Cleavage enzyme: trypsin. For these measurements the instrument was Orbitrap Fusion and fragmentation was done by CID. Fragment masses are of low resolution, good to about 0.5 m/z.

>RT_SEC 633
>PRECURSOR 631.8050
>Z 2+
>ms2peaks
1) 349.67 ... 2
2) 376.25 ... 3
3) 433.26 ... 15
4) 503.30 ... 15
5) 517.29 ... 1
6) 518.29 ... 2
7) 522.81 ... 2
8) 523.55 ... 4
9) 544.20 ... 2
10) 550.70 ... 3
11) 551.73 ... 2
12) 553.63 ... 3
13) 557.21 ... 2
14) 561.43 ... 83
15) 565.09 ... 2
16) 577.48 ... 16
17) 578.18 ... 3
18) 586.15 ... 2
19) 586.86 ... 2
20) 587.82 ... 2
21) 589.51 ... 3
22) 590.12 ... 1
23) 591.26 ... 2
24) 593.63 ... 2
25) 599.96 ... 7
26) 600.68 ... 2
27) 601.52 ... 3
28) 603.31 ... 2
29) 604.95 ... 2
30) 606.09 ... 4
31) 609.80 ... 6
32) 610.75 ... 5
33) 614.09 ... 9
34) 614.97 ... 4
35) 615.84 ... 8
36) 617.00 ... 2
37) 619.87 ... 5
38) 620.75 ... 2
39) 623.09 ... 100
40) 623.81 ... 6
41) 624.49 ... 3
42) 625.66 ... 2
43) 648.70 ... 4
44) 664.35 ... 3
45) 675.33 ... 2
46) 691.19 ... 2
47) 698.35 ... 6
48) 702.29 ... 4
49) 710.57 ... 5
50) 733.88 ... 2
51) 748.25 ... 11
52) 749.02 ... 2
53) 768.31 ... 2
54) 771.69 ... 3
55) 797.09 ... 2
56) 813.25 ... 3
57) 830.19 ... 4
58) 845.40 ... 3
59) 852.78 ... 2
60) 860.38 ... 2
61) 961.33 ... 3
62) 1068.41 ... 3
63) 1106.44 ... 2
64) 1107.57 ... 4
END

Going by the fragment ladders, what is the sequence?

Precursor at m/z 631.8050 and 2+, hence neutral mass 1261.595 Da.

y series | from C-terminus | start H2O + H+ (19.018):
y1 376.25: +357.23 = K(+229.16)
y2 433.26: +57.01 = G
y3 561.43: +128.17 = Q
y4 698.35: +136.92 = H
y5 845.40: +147.05 = F
Mass difference, last y ion to MH+: 417.20 = an unassigned stretch

b series, read from the N-terminus, beginning at a proton (1.007):
b? 565.09: +564.08 = an unassigned stretch
b? 702.29: +137.20 = H
b? 830.19: +127.90 = Q
End of the b ladder to MH+ - H2O: 414.40 = a mass that would fit G + K(+229.16)

So far the sequence reads {417.20}FHQGK[TMT6plex], with masses in place of the unread parts.

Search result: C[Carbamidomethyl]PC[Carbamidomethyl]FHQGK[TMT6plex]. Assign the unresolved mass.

- C[Carbamidomethyl]PC[Carbamidomethyl]: calculated 417.114, observed 417.20
The whole peptide comes to 1261.590 Da, against 1261.595 measured.

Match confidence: confident, 99%
Explained peaks: 376.25 = y1, 433.26 = y2, 503.30 = y6^2, 561.43 = y3, 565.09 = b4, 623.09 = precursor-H2O^2, 698.35 = y4, 702.29 = b5, 813.25 = b6-NH3, 830.19 = b6, 845.40 = y5